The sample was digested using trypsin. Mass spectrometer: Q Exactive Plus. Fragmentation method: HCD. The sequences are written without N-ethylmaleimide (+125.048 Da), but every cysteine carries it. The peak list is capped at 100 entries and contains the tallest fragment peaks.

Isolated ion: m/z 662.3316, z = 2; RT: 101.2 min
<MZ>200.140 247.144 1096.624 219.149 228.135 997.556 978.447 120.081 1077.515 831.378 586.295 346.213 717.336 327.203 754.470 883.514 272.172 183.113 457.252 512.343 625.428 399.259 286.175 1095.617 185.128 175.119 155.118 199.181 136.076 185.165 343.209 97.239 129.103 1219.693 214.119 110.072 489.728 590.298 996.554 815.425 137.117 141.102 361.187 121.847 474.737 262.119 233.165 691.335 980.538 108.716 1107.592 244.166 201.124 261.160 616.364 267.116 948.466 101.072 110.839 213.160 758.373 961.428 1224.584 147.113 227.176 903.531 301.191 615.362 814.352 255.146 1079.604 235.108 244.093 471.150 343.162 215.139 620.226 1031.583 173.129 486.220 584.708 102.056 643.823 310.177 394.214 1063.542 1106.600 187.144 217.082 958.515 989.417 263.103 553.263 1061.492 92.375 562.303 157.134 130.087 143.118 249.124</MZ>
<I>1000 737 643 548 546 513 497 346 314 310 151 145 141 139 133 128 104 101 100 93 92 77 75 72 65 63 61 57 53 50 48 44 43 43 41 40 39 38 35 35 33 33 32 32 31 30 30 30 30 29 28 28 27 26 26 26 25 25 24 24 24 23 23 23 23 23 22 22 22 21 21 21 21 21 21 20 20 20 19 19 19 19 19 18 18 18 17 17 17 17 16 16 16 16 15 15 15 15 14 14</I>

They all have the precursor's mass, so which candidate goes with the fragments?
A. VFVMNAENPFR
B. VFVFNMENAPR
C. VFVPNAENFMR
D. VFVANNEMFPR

Select B (VFVFNMENAPR). Count of matched b and y ions: 7 for A, 13 for B, 7 for C and 8 for D.

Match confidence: very high, 99%
Marked peaks: 175.119: y1; 272.172: y2; 343.209: y3; 457.252: y4; 586.295: y5; 717.336: y6; 831.378: y7; 978.447: y8; 489.728: y8²⁺; 1077.515: y9; 1224.584: y10; 247.144: b2; 346.213: b3; 255.146: y2-NH3; 814.352: y7-NH3; 961.428: y8-NH3; 590.298: b5-NH3; 219.149: a2; 244.093: internal EN; 262.119: internal FN; 361.187: internal VFN; 394.214: internal FVF; 102.056: imm E; 120.081: imm F